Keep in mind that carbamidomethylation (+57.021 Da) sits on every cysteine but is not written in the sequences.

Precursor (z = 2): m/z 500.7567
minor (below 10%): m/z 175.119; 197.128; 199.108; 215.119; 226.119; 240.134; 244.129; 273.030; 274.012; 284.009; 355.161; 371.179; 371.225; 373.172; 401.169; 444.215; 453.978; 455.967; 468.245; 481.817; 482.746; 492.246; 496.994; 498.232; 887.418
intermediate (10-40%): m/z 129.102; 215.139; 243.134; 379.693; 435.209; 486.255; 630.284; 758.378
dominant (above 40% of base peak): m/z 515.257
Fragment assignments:
175.119	y1 +R
515.257	y4 +PNE
630.284	y5 +D
758.378	y6 +K
379.693	y6(2+)
887.418	y7 +E
444.215	y7(2+)
243.134	b2 +LE
371.225	b3 +K
486.255	b4 +D
498.232	y4-NH3
371.179	y6-NH3(2+)
435.209	y7-H2O(2+)
468.245	b4-H2O
215.139	a2
492.246	parent-NH3(2+)
244.129	internal KD
355.161	internal EKD-H2O
373.172	internal EKD
Top hit: LEKDPNER (prob. 99%)
Theoretical neutral mass: 999.4985 Da; Error: +0.3 ppm; From protein: Calcium/calmodulin-dependent protein kinase type 1G (CAMK1G, Q96NX5); Residues: 258-265; Neutral mass: 999.499 Da

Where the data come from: This sample is of Homo sapiens origin. Precursor fragmentation: HCD.